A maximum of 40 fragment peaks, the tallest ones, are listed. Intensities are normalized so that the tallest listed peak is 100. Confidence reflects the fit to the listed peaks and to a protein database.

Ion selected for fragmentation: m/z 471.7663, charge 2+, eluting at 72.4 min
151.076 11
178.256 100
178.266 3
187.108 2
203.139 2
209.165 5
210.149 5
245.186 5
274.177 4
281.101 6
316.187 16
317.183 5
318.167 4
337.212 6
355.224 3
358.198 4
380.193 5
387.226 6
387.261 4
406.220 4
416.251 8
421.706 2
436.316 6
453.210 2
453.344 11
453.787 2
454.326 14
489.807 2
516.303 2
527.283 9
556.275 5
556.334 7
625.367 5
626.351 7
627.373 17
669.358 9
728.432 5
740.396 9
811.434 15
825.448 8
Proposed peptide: DVIAQVANL 85%
Mods: none | Mass error: -0.2 ppm | Taxon: Homo sapiens | Residues the ladder does not order: D1-V2, I3-Q5, A7-N8
Fragment matches: {"b8": 811.434, "b5": 527.283, "y4": 416.251, "b6": 626.351, "y7": 728.432, "y3": 317.183, "a2": 187.108}
Likely co-fragmented peptide: GLQQELAAL/2 at m/z 471.77, with y2 203.139, y3 274.177, y4 387.261, y5 516.303, b5 556.275, b6 669.358, b7 740.396

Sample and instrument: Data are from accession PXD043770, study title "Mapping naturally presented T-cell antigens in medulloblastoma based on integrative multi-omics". Sample organism: Homo sapiens. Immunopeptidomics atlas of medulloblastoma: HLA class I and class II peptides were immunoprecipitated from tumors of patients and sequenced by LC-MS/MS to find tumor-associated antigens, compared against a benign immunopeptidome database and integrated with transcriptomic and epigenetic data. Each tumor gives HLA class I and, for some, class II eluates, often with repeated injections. Recorded for this sample: material: brain tumor tissue; clinical group: medulloblastoma; extract: HLA class I immunoprecipitation (W6/32). The samples were not digested with a protease. Instrument used: Orbitrap Fusion Lumos. Fragmentation used: CID.